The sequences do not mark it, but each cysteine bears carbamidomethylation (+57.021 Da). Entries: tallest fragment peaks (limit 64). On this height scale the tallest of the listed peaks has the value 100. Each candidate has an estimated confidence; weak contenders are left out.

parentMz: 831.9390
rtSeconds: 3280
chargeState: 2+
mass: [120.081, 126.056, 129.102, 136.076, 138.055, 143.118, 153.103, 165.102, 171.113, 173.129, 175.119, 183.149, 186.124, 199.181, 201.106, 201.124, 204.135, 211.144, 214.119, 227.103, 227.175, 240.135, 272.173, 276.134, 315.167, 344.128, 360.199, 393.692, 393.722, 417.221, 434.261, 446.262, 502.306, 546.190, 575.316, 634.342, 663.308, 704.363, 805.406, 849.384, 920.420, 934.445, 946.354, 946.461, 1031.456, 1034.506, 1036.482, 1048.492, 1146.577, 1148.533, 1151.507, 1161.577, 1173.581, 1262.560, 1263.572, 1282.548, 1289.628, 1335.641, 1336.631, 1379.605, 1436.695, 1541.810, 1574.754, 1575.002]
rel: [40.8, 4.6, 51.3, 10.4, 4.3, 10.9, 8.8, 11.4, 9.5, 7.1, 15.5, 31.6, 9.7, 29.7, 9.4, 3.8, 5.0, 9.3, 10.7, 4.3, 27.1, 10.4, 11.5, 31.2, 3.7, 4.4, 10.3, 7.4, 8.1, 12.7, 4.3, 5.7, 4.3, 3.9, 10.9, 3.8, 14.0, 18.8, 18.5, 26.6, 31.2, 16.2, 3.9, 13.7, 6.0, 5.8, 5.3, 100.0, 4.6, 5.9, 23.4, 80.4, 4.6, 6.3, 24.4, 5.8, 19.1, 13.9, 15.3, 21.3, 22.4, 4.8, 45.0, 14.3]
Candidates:
1. LLFQINETETTTPR, very strong, 99%
Calculated monoisotopic mass: 1661.8625 Da
Mass error: +0.6 ppm
Intensity explained: 44%
Backbone bonds with an ion: 10 of 13
Measured neutral mass: 1661.863 Da
Interpreted peaks:
m/z 1048.492: y9
m/z 1161.577: y10
m/z 120.081: immonium F
m/z 276.134: internal FQ
m/z 199.181: a2
m/z 227.175: b2
m/z 1436.695: y12
m/z 1289.628: y11
m/z 704.363: y6
m/z 805.406: y7
m/z 934.445: y8
m/z 175.119: y1
m/z 272.173: y2
m/z 575.316: y5
m/z 1031.456: y9-NH3
m/z 502.306: b4
Probably co-isolated: GILPMDSDEAAESLSK (2+, m/z 831.90): b2 171.113, y4 434.261, y6 634.342, y10 1036.482, y11 1151.507, y12 1282.548, y13 1379.605

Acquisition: The sample material stems from Schistosoma mansoni. Recorded for this sample: material: esophageal fragment; time: adult, 45 days after mouse infection. The proteins were cleaved with trypsin.